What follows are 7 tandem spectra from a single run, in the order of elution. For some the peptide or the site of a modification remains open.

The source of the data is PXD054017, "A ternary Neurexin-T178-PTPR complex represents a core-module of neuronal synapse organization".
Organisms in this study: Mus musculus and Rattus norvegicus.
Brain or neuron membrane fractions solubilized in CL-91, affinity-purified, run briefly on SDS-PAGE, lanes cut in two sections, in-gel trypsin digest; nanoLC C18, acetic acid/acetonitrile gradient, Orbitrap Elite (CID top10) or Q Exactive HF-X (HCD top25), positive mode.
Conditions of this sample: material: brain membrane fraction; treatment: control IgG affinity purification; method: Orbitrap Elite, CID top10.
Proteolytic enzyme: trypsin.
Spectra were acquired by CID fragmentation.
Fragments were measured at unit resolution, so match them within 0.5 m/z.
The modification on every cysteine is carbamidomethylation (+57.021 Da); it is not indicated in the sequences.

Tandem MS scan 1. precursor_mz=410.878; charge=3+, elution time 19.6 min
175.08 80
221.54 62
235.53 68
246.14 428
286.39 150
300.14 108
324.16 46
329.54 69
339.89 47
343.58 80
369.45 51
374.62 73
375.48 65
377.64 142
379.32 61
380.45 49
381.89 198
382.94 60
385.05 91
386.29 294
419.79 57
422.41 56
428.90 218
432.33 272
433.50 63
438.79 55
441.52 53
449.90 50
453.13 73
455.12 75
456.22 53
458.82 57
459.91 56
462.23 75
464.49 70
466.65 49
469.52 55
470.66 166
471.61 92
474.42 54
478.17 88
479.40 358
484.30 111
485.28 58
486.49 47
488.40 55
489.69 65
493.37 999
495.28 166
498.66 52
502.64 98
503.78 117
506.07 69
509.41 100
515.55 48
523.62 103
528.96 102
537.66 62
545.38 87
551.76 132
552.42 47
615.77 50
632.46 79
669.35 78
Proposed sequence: [+27.9949]-RREESLGEAR
P(correct): 85%
Theoretical neutral mass: 1229.6113 Da; Intensity explained: 38%; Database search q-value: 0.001; Order not shown by the fragments: R1-E4
Peaks accounted for:
493.37,b8++
246.14,y2
432.33,y4
428.90,b7++
286.39,b7+++
484.30,b8-H2O++
300.14,b4++
528.96,b9++
545.38,y5
175.08,y1
632.46,y6
433.50,y4 M+1

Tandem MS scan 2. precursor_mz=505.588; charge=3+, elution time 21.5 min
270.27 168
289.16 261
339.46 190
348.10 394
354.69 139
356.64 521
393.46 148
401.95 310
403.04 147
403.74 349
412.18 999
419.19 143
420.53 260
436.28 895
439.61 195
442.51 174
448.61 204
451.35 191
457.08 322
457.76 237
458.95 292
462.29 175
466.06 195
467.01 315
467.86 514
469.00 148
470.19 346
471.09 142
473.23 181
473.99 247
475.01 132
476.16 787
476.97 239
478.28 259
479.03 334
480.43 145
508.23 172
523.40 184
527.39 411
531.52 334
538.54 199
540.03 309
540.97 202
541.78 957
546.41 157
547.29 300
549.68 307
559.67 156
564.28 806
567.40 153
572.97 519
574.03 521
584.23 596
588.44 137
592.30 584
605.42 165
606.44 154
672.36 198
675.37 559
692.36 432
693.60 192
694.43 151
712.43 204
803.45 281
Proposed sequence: LREANQQ[-17.0265]QQFNR
P(correct): 60%
Peaks accounted for:
412.18,b7++
436.28,y3
564.28,y4
476.16,b8++
584.23,b5
356.64,b6++
692.36,y5
470.19,b4
803.45,y6
289.16,y2
712.43,b6
523.40,y8++
270.27,b2
419.19,y3-NH3
471.09,b4 M+1

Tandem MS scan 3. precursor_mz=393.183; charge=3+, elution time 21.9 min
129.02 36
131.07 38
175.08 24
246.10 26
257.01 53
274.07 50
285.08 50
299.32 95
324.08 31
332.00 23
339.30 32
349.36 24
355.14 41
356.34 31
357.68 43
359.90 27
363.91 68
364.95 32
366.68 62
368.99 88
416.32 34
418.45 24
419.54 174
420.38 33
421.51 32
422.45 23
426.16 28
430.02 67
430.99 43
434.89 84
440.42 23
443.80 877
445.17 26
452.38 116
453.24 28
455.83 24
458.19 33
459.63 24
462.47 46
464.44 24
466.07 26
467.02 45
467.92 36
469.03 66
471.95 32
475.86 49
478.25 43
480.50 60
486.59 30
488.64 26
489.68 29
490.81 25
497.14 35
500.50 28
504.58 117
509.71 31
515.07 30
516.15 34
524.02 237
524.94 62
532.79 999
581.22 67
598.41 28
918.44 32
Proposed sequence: LCT[+27.9949]GHEYAAK
P(correct): 80%
Peaks accounted for:
532.79,y9++
443.80,y8-H2O++
524.02,y9-H2O++ or y9-NH3++
452.38,y4
299.32,b5++
581.22,y5
274.07,b2
453.24,y4 M+1
246.10,a2

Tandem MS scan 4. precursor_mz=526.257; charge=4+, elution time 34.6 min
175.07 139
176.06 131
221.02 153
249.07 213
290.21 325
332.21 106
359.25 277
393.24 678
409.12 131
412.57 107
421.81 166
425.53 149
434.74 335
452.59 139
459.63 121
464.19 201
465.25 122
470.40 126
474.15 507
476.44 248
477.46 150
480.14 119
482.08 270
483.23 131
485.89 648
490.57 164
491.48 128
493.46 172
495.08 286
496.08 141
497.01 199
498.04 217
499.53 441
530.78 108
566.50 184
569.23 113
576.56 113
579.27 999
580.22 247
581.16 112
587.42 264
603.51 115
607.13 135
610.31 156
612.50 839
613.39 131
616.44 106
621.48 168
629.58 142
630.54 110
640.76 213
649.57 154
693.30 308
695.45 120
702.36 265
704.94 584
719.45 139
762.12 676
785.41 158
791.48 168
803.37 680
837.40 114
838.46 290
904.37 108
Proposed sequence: KHPSGTSFQGPVGQNPCFR picked at isotope +1
P(correct): 99%
Theoretical neutral mass: 2099.9959 Da; Intensity explained: 40%; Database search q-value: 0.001; Species: Mus musculus; Order not shown by the fragments: K1-Q9, G10-V12, C17-F18
Peaks accounted for:
579.27,y4
612.50,b12++
803.37,y6-H2O
762.12,b15++
485.89,b9++
704.94,b14++
290.21,y4++
693.30,y5
482.08,y3
580.22,y4 M+1
640.76,b13++
566.50,y10++
175.07,y1

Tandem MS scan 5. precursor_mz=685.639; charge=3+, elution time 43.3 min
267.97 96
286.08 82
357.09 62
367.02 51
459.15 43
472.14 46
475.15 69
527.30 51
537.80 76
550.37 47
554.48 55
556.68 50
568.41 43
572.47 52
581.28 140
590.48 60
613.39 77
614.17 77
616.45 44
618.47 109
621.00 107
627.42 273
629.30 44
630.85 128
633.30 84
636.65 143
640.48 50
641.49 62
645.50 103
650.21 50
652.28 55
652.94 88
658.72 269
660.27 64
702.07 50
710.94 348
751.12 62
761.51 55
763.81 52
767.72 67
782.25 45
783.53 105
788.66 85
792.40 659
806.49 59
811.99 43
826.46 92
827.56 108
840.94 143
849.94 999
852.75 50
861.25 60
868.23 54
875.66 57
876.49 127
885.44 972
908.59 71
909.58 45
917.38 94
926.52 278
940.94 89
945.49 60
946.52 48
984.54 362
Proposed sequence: [+27.9949]-EQADYCVSHMKPYVDGK
P(correct): 85%
Theoretical neutral mass: 2053.8874 Da; Intensity explained: 55%; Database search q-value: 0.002; Order not shown by the fragments: V7-S8, H9-M10, K11-P12, Y13-D15, G16-K17
Peaks accounted for:
849.94,y14++
885.44,y15++
792.40,y13++
710.94,y12++
926.52,b15++
840.94,y14-H2O++
581.28,y5
630.85,y11++
876.49,y15-H2O++ or b7-H2O
783.53,y13-H2O++
267.97,b2-H2O
917.38,b15-H2O++
633.30,y16+++
286.08,b2
537.80,y9++
357.09,b3
806.49,y7
472.14,b4

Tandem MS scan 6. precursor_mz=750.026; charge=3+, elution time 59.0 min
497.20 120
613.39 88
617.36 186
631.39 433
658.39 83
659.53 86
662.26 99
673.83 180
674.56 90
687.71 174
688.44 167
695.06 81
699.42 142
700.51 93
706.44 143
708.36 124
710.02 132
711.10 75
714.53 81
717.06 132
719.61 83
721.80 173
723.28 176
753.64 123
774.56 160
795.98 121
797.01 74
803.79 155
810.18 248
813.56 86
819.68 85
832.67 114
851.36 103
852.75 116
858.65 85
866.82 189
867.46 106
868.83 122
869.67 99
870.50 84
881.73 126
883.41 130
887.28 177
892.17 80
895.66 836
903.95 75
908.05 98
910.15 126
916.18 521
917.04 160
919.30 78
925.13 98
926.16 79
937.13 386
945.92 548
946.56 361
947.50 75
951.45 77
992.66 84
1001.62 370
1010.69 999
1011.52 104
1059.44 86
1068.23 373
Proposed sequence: LDETGNLMISEGHFASET[+27.9949]IR
P(correct): 45%
Also possible: LDETGNLMISEGHFAS[+27.9949]ETIR (30%)
Too few site-determining ions to place the modification firmly.
Peaks accounted for for the leading candidate:
1010.69,y18++
895.66,y16++
945.92,y17++
916.18,b17++
1068.23,y19++
810.18,y14++
699.42,b13++
753.64,y13++
851.36,y7

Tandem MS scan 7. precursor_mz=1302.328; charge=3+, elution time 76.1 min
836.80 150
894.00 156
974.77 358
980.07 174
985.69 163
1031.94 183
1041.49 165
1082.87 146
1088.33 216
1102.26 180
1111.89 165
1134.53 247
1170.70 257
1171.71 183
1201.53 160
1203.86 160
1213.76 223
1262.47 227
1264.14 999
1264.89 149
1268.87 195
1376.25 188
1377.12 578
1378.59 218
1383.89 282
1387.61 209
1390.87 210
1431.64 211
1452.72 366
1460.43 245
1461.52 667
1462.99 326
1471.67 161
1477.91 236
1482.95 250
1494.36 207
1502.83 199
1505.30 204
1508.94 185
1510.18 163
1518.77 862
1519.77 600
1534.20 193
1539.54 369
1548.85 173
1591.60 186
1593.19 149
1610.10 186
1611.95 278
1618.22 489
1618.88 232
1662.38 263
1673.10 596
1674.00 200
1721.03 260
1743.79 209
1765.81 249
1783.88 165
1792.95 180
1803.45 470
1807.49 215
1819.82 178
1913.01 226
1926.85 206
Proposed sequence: DPYGKPVDIWACGVILYILLVGYPPFWDEDQHK picked at isotope +1
P(correct): 60%
Peaks accounted for:
1264.14,y32+++
1518.77,y12
1461.52,y11
1519.77,y12 M+1
974.77,b17++
1460.43,y24++
985.69,b9
1201.53,y9
836.80,b15++